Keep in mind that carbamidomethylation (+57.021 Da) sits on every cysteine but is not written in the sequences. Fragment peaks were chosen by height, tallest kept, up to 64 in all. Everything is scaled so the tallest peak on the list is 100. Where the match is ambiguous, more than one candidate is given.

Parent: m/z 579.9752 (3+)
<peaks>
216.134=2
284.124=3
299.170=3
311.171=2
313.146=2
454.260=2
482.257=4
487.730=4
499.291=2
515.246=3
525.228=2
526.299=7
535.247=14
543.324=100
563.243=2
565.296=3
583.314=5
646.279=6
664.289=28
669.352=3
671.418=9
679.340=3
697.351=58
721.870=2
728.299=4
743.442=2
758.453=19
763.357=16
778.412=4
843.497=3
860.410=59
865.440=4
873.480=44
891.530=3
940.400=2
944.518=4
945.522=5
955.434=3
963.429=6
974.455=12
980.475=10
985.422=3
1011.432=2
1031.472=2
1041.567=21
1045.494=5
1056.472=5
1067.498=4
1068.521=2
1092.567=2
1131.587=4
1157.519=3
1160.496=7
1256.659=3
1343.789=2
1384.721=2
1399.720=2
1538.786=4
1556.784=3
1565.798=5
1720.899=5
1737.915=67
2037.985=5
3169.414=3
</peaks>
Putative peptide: QHQMQLVDSIVRQR
Reliability: fairly high
Other candidates: -
Chemical formula: C72H124N26O22S
Theoretical neutral mass: 1736.9104 Da
Precursor error: -3.8 ppm
Share of listed intensity explained: 42%
Bond coverage: 5 of 13
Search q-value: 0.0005
From protein: Nucleoprotein TPR (Tpr, F6ZDS4)
Location: 672-685
Taxon: Mus musculus
Observed mass: 1736.904 Da
Annotation: 525.228 -> b4, 543.324 -> y9 2+, 671.418 -> y5, 758.453 -> y6, 865.440 -> b7, 873.480 -> y7, 963.429 -> b8-NH3, 980.475 -> b8, 1067.498 -> b9, 1737.915 -> precursor

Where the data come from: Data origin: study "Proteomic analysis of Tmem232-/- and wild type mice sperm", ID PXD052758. The sample was prepared from Mus musculus. The sample: material: sperm from caudal epididymis; time: 8 weeks old; multiplexed genotypes: Tmem232 knockout and wild type. The protease used was trypsin. Recorded on timsTOF Pro. The software merged each recognised isotope cluster into one peak at charge 1.